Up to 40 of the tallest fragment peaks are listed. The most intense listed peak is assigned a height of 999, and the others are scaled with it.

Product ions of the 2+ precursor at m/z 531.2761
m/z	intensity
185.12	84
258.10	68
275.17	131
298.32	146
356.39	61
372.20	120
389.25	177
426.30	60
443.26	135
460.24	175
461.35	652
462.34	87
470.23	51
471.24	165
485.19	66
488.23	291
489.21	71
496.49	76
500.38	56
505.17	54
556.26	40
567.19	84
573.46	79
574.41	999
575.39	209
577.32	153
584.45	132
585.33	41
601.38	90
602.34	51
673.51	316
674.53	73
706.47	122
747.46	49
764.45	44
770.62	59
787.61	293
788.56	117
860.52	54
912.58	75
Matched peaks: 185.12 y1 +R(+10) | 298.32 y2 +I | 461.35 y3 +Y | 574.41 y4 +L | 673.51 y5 +V | 787.61 y6 +N | 275.17 b2 +C(cam)N | 389.25 b3 +N | 488.23 b4 +V | 601.38 b5 +L | 764.45 b6 +Y | 443.26 y3-H2O | 770.62 y6-NH3 | 258.10 b2-NH3 | 372.20 b3-NH3 | 470.23 b4-H2O | 471.24 b4-NH3 | 747.46 b6-NH3 | 860.52 b7-NH3 | 460.24 a4 | 462.34 y3 isotope | 489.21 b4 isotope | 575.39 y4 isotope | 674.53 y5 isotope | 788.56 y6 isotope
Leading candidate: C(cam)NNVLYIR(+10)
How sure: confident, 99%
Theoretical neutral mass: 1060.5363 Da
Precursor error: +1.3 ppm
Cleavages seen: 6 of 7
Organism: Mus musculus

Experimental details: The sample analysed here came from Mus musculus. The sample: material: embryonic stem cells; silac mix: empty vector IP (light) vs Tet1 FLAG IP (heavy). Proteolysis: trypsin. The peptide ions were fragmented by CID; the mass spectrometer was LTQ Orbitrap Velos. Expect fragment mass errors of up to 0.5 m/z.